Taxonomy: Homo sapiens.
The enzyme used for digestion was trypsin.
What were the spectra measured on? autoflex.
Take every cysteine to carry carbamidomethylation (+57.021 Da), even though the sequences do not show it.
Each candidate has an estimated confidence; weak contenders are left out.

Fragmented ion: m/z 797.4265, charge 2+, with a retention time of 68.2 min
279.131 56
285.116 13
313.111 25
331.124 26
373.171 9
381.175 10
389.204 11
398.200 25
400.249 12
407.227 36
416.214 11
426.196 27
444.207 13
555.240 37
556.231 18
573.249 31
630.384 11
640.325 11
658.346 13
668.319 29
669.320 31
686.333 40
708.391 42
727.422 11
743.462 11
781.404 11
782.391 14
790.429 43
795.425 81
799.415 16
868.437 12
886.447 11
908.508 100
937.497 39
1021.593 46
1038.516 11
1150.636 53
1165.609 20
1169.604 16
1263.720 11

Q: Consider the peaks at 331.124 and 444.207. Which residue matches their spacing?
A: The gap amounts to 113.083; the matching residue is leucine or isoleucine (L/I) at residue mass 113.084.

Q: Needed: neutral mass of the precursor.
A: Multiplying (m/z − 1.00728) by 2 gives a neutral mass of 1592.838 Da.

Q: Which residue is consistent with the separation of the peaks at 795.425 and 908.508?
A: The distance between the peaks is 113.083, which fits the residue mass of leucine or isoleucine (L/I), 113.084.

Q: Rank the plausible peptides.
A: ENSIEILSSTIKPY 99%

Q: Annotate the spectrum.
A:
y2: 279.131
b3-18: 313.111
b3: 331.124
y7-18^2: 389.204
y3: 407.227
a4: 416.214
b4-18: 426.196
b4: 444.207
b5-18: 555.240
b5-17: 556.231
b5: 573.249
b6-18: 668.319
b6: 686.333
y6: 708.391
b7-18: 781.404
b7-17: 782.391
y7: 795.425
b7: 799.415
b8-18: 868.437
b8: 886.447
y8: 908.508
y9: 1021.593
y10: 1150.636
b11-18: 1169.604
y11: 1263.720

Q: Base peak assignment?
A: At m/z 908.508: y8, corresponding to the last 8 residues (LSSTIKPY), charge 1+.